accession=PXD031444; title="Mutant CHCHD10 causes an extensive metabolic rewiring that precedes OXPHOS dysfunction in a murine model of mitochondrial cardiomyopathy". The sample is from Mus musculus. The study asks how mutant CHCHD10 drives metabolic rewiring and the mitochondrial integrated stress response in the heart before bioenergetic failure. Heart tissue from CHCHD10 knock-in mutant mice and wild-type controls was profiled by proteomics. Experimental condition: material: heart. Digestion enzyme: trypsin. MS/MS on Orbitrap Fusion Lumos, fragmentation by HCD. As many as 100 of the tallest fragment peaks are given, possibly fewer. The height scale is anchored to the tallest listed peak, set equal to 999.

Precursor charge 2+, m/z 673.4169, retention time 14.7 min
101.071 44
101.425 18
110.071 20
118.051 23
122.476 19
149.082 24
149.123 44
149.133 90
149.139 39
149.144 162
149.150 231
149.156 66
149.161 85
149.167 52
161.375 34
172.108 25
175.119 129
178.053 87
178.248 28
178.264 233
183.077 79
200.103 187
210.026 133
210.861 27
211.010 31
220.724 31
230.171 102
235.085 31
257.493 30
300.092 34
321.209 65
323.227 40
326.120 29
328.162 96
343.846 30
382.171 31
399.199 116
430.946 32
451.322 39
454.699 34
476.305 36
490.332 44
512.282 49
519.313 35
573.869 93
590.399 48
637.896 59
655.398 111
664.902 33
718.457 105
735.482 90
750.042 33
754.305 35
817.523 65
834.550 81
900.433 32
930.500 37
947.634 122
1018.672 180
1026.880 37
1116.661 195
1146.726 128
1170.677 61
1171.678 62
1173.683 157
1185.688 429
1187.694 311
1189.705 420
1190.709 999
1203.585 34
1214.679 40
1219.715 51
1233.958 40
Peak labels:
imm. Q	101.071
a2	172.108
y1	175.119
b2-17	183.077
b2	200.103
b3	328.162
b4-17	382.171
b4	399.199
b5	512.282
y7^2+	573.869
y2-17	590.399
y8^2+	637.896
precursor-17^2+	664.902
y3-17	718.457
y3	735.482
y4-17	817.523
y4	834.550
y5	947.634
y6	1018.672
y7	1146.726
Proposed sequence: AQQALVQK(+304.21)R (99%)
Modifications: a TMTpro tag on K8
Theoretical neutral mass: 1344.8162 Da
Mass error: +2.2 ppm
Backbone bonds with an ion: 7 of 8
Taxon: Mus musculus